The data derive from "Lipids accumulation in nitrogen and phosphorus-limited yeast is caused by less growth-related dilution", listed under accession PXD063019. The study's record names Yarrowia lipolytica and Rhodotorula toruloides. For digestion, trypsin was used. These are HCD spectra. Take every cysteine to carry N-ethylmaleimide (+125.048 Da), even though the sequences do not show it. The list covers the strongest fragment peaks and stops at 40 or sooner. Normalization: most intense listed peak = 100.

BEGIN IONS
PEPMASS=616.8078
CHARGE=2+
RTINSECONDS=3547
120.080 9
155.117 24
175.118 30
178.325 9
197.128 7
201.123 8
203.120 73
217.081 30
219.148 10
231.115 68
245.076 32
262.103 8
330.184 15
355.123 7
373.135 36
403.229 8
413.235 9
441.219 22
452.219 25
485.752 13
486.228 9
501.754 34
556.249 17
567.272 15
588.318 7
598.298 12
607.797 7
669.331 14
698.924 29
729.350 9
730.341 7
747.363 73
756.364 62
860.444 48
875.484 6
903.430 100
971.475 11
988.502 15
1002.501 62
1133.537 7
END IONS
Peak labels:
  175.12 y1 +R
  441.22 y3 +HE
  556.25 y4 +D
  669.33 y5 +L
  756.36 y6 +S
  903.43 y7 +F
  452.22 y7 2+
  1002.50 y8 +V
  501.75 y8 2+
  1133.54 y9 +M
  567.27 y9 2+
  231.12 b2 +VM
  330.18 b3 +V
  203.12 a2
  607.80 precursor-H2O 2+
  201.12 int(SL)
  120.08 imm F
Leading candidate: VMVFSLDHER
Certainty: almost certain
Theoretical neutral mass: 1231.6019 Da | Bond coverage: 8 of 9 | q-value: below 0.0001 | Observed mass: 1231.601 Da | Cleavage: one end was not made by the enzyme | Residues whose order the peaks leave open: H8-E9